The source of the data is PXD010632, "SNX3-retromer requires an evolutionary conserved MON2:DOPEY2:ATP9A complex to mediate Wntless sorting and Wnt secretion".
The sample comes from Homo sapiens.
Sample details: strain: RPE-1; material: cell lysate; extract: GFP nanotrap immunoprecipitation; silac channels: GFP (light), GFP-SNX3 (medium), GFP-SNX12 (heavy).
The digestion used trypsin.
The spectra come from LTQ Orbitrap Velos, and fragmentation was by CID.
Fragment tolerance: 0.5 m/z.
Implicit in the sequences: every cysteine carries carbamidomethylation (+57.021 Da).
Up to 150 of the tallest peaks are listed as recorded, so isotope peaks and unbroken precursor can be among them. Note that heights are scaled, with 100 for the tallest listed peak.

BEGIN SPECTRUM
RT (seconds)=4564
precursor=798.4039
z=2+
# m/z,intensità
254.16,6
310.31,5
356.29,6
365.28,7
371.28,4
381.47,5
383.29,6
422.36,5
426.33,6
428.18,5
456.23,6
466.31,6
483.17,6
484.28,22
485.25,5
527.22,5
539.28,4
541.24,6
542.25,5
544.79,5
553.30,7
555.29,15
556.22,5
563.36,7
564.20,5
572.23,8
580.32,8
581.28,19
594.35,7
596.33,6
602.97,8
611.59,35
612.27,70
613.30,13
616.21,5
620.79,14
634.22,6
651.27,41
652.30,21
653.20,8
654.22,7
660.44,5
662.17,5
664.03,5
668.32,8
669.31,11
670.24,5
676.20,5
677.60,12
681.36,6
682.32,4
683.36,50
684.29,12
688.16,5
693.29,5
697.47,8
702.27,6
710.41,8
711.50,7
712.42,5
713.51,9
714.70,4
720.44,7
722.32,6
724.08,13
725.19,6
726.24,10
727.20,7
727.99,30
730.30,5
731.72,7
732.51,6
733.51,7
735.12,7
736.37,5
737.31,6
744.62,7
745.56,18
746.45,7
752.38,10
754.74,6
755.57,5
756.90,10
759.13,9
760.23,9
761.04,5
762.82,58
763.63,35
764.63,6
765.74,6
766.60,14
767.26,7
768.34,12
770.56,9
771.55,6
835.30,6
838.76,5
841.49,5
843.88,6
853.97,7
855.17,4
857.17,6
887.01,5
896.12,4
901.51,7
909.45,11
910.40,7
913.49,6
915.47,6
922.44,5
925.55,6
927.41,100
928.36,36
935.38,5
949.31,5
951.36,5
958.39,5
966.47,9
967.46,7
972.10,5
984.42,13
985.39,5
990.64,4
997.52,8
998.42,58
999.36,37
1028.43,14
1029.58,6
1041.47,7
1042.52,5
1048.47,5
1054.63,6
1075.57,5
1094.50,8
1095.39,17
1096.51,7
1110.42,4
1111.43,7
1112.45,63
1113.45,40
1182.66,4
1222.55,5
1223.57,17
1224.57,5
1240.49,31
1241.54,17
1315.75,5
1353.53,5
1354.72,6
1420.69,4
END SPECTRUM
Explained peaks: {"254.16": "y2", "383.29": "y3", "555.29": "y5", "612.27": "y6", "683.36": "y7", "927.41": "y9", "998.42": "y10", "1112.45": "y11", "1240.49": "y12", "620.79": "y12(2+)", "1353.53": "y13", "677.60": "y13(2+)", "669.31": "b6", "984.42": "b9", "1041.47": "b10", "909.45": "y9-H2O", "1222.55": "y12-H2O", "1223.57": "y12-NH3", "668.32": "y13-H2O(2+)", "580.32": "b5-H2O", "581.28": "b5-NH3", "651.27": "b6-H2O", "966.47": "b9-H2O", "456.23": "a4", "484.28": "y4 or b4", "1094.50": "b11-H2O or y11-H2O", "1095.39": "b11-NH3 or y11-NH3", "556.22": "y5+i", "613.30": "y6+i", "670.24": "b6+i", "684.29": "y7+i", "928.36": "y9+i", "985.39": "b9+i", "999.36": "y10+i", "1042.52": "b10+i", "1113.45": "y11+i", "1224.57": "y12-NH3+i", "1241.54": "y12+i"}
Top candidate: ELIQNAEDAGATEVK(+8.01) (near certain, 99%)
Modifications: a heavy SILAC label on K15 | Elemental formula: C60[13C]6H110N16[15N]2O27 | Calculated monoisotopic mass: 1594.7930 Da | Mass error: +0.2 ppm | Intensity explained: 49% | Bonds covered: 10 of 14 | Protein: Sacsin (SACS, Q9NZJ4) | Residues: 116-130 | Protein's organism: Homo sapiens | Precursor neutral mass: 1594.793 Da